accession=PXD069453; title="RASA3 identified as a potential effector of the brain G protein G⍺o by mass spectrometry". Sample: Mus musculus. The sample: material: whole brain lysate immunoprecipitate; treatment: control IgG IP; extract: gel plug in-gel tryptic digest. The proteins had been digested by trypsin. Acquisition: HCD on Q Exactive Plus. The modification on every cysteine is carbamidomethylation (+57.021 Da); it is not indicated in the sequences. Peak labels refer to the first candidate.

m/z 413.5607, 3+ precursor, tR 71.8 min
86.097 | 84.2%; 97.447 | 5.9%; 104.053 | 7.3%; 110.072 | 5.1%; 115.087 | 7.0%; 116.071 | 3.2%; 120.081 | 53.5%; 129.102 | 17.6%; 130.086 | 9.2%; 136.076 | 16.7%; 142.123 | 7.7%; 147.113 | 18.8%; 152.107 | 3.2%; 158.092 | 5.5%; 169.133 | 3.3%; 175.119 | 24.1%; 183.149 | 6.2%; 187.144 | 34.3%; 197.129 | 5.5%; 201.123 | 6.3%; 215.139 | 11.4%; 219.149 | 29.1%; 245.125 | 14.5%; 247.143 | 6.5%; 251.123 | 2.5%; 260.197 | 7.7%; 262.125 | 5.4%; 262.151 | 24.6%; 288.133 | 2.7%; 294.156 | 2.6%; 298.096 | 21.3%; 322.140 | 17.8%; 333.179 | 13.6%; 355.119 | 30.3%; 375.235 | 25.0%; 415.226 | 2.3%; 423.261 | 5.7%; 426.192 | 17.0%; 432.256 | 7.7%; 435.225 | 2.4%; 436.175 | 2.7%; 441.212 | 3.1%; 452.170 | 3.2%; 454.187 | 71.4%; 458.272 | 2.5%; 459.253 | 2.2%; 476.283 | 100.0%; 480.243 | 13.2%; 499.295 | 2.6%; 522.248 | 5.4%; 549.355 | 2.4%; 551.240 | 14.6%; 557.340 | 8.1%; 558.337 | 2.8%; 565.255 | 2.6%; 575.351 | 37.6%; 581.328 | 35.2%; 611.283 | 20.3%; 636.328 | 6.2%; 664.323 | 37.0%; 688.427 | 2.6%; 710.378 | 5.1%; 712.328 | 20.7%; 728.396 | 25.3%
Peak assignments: 86.097 imm(L/I), 110.072 imm(H), 158.092 y1-NH3, 169.133 int(VP-CO), 175.119 y1, 187.144 int(TI-CO), 197.129 int(VP), 201.123 int(VT), 215.139 int(TI), 245.125 y2-NH3, 262.151 y2, 294.156 int(HGV), 298.096 b2, 355.119 b3, 375.235 y3, 426.192 a4, 436.175 b4-H2O, 454.187 b4, 458.272 y4-H2O, 459.253 y4-NH3, 476.283 y4, 551.240 b5, 557.340 y5-H2O, 575.351 y5, 636.328 a6, 664.323 b6
Possible peptides:
1. CHGVPLVTISR [confident, 99%]
Modified residues: only the fixed ones; Formula: C53H91N17O15S; Monoisotopic mass: 1237.6601 Da; Precursor mass error: +0.1 ppm; Share of listed intensity explained: 60%; Cleavages seen: 9 of 10; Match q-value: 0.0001; Order taken from the database: C1-H2